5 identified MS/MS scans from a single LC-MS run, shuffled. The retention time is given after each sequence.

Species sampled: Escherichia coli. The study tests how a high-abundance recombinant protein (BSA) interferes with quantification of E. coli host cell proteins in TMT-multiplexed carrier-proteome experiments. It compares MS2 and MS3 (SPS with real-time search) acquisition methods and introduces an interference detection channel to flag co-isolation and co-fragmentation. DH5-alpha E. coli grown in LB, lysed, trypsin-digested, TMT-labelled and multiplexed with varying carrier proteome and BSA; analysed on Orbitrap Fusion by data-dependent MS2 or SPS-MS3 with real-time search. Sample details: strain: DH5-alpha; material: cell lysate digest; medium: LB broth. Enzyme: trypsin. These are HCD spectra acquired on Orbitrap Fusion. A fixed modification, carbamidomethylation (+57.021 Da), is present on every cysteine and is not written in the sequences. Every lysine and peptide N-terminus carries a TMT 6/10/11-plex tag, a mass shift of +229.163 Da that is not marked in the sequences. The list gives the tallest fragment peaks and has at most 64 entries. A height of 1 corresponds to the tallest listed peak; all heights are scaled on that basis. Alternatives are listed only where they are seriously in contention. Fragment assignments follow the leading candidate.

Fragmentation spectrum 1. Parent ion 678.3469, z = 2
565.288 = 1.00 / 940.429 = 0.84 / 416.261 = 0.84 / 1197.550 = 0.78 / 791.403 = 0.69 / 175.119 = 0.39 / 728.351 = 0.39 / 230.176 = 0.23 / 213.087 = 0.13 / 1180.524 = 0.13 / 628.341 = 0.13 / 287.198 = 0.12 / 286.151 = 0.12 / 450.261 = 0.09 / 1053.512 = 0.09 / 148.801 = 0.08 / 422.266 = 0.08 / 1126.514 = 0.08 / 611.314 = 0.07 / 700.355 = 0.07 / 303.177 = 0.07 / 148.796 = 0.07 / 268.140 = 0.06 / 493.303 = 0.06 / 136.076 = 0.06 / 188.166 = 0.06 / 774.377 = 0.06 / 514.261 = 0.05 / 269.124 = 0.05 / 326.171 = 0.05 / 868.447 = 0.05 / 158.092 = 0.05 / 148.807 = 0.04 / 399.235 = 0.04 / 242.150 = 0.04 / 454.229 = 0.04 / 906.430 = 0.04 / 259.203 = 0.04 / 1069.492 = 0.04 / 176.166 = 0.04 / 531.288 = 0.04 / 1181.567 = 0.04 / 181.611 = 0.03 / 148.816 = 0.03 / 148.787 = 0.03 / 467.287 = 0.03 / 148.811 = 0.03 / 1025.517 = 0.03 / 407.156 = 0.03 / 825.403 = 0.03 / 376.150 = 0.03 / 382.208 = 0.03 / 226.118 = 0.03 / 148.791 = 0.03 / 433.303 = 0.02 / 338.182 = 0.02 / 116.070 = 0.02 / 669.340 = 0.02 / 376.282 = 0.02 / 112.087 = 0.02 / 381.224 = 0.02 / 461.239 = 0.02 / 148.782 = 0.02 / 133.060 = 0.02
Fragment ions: y1 175.12, y2 303.18, y3 416.26, y4 531.29, y5 628.34, y6 791.40, y7 906.43, y8 1069.49, b4 728.35, b5 825.40, b6 940.43, b7 1053.51, b8 1181.57, y1-NH3 158.09, y2-NH3 286.15, y3-NH3 399.24, y4-NH3 514.26, y5-NH3 611.31, y6-NH3 774.38, a7 1025.52, precursor-H2O++ 669.34, internal PD 213.09, internal IQ 242.15, internal PDI 326.17, internal DYP 376.15, internal PDIQ 454.23, R-NH3 immonium 112.09, Y immonium 136.08
Plausible peptides:
1) GYDYPDIQR: firm, 99%
Eluted at 8.0 min

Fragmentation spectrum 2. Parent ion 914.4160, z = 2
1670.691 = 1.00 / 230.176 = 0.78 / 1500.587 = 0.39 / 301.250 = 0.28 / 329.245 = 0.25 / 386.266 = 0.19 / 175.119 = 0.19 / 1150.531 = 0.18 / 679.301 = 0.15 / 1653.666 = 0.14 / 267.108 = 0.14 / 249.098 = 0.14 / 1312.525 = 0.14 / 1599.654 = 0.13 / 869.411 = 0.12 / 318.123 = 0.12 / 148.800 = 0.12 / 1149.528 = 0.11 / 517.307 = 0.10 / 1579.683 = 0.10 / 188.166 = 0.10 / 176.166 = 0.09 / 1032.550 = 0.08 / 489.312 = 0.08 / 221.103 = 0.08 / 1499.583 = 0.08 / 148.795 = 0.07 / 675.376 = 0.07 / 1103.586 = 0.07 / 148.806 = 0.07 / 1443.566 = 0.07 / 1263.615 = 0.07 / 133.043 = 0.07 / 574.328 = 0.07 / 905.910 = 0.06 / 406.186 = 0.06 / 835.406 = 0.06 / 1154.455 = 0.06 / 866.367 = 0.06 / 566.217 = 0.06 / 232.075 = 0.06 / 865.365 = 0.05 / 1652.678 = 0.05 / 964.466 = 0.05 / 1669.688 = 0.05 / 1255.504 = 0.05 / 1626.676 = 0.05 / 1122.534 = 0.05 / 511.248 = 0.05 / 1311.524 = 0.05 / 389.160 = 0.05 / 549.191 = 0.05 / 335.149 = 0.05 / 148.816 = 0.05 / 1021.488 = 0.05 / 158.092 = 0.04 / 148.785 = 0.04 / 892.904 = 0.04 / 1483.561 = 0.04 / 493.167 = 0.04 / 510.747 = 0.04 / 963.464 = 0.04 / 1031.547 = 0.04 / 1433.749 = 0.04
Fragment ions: y1 175.12, y2 335.15, y3 406.19, y4 566.22, y5 679.30, y7 865.37, y11 1311.52, y13 1499.58, b1 329.25, b2 386.27, b3 517.31, b4 574.33, b5 675.38, b6 835.41, b7 963.46, b9 1149.53, y1-NH3 158.09, y2-NH3 318.12, y3-NH3 389.16, y4-NH3 549.19, a1 301.25, a3 489.31, precursor-NH3++ 905.91, C(cam) immonium 133.04, y7 iso1 866.37
Plausible peptides:
1) VGMGTCQGELCACR: firm, 99%
Eluted at 8.4 min

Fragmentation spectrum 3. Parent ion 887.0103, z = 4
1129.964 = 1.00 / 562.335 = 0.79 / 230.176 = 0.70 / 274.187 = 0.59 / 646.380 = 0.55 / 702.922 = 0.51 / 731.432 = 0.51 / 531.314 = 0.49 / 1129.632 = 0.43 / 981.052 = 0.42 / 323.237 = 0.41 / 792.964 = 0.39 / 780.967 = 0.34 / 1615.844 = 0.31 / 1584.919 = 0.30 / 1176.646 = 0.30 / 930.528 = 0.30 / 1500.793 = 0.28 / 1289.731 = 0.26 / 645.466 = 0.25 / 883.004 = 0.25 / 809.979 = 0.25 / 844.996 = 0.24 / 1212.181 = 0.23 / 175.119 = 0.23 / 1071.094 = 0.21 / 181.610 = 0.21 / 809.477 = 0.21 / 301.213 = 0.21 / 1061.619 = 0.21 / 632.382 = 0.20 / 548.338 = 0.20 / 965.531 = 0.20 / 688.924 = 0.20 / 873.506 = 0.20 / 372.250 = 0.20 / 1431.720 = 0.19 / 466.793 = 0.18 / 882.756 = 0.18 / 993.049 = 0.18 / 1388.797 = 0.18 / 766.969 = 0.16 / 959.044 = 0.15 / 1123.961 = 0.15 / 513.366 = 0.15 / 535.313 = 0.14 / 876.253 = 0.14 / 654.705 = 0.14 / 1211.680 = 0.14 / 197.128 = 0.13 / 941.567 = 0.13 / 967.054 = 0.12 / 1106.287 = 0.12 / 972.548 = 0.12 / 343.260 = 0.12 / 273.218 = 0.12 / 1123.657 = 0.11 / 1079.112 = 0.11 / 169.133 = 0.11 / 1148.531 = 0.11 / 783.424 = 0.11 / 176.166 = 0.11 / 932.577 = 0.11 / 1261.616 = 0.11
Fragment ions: y1 175.12, y3 645.47, y3++ 323.24, y6 932.58, y6++ 466.79, y7 1061.62, y7++ 531.31, y8 1176.65, y9 1289.73, y10 1388.80, y12 1584.92, y12++ 792.96, y17++ 993.05, y19++ 1071.09, y22++ 1211.68, b1 301.21, b2 372.25, b3 535.31, b7 1123.66, b7++ 562.34, b9++ 646.38, b10++ 702.92, b11++ 731.43, b12++ 780.97, b13++ 809.48, b14++ 845.00, b15++ 873.51, b16++ 930.53, b17++ 981.05, b19++ 1079.11, b17-NH3++ 972.55, a1 273.22, precursor-NH3++++ 882.76, internal PV-CO 169.13, internal PV 197.13, b13++ iso1 809.98, precursor-NH3++++ iso1 883.00, y22++ iso1 1212.18
Plausible peptides:
1) AAYSSGKPAIGVGAGNTPVVIDETADIKR: firm, 99%
Eluted at 63.9 min

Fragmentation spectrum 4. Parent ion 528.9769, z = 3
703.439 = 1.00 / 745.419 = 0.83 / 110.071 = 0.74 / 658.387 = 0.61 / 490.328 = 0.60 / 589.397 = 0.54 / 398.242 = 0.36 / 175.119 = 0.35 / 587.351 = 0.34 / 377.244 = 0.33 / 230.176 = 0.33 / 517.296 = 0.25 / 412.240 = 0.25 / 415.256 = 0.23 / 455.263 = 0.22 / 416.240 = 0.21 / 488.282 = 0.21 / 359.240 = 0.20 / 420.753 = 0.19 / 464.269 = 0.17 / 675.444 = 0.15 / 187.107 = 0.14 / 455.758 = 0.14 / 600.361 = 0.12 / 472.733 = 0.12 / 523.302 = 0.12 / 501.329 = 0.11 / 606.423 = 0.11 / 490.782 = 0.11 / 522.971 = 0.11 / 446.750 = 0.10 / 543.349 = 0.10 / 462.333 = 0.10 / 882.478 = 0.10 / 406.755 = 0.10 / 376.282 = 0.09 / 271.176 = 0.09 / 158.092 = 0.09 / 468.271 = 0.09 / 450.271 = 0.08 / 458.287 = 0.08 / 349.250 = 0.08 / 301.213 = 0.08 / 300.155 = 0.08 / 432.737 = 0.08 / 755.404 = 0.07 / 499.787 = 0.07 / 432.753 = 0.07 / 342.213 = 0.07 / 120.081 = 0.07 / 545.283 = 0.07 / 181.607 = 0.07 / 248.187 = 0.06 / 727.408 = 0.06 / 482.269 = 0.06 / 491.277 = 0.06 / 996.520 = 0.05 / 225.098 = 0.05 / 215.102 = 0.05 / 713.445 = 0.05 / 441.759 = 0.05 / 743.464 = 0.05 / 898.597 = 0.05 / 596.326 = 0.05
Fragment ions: y1 175.12, y3 359.24, y4 488.28, y5 587.35, y6 658.39, y7 745.42, y8 882.48, y9 996.52, b3 589.40, b4 703.44, b5++ 420.75, b6++ 464.27, b7++ 499.79, y1-NH3 158.09, y2-NH3 271.18, y3-NH3 342.21, y7-H2O 727.41, y8-H2O++ 432.74, y11-NH3++ 596.33, b5-NH3++ 412.24, b6-H2O++ 455.26, b7-H2O++ 490.78, precursor-H2O+++ 522.97, precursor-NH3+++ 523.30, internal HS 225.10, internal AVE 300.16, H immonium 110.07, F immonium 120.08
Plausible peptides:
1) FIVNHSAVEALR: firm, 99%
Eluted at 20.6 min

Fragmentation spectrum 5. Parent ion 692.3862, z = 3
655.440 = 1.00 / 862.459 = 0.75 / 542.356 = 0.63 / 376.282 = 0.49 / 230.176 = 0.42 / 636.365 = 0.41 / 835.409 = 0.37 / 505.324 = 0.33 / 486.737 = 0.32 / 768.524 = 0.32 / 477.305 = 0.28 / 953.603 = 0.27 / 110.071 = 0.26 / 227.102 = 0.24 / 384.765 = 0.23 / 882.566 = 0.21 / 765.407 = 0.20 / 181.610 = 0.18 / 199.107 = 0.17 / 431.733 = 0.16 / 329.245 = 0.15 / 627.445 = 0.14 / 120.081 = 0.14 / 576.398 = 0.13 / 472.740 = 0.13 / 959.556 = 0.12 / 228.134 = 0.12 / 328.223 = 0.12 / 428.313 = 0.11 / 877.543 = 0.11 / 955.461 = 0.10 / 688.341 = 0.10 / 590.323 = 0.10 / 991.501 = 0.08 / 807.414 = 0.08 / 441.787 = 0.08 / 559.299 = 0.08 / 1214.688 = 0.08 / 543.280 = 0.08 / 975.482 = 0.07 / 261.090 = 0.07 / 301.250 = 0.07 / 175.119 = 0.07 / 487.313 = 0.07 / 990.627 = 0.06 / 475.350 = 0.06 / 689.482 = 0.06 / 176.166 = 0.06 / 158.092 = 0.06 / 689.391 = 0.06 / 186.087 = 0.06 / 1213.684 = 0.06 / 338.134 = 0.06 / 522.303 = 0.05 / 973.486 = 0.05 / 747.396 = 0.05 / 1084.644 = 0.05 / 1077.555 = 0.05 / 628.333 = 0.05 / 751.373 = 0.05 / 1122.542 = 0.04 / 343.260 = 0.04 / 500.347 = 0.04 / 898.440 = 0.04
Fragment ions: y1 376.28, y2 505.32, y3 636.37, y4 765.41, y5 862.46, y5++ 431.73, y6 991.50, y7 1122.54, b1 329.25, b2 428.31, b3 542.36, b4 655.44, b5 768.52, b6 882.57, b7 953.60, b8 1084.64, b9 1213.68, y2-H2O 487.31, y4-H2O 747.40, y6-H2O 973.49, a1 301.25, a4 627.45, internal NA-CO 158.09, internal NA 186.09, internal EP-CO 199.11, internal EP 227.10, internal NI 228.13, internal ME 261.09, b9 iso1 1214.69
Plausible peptides:
1) VVNIINAMEPEMEK: firm, 99%
Eluted at 87.0 min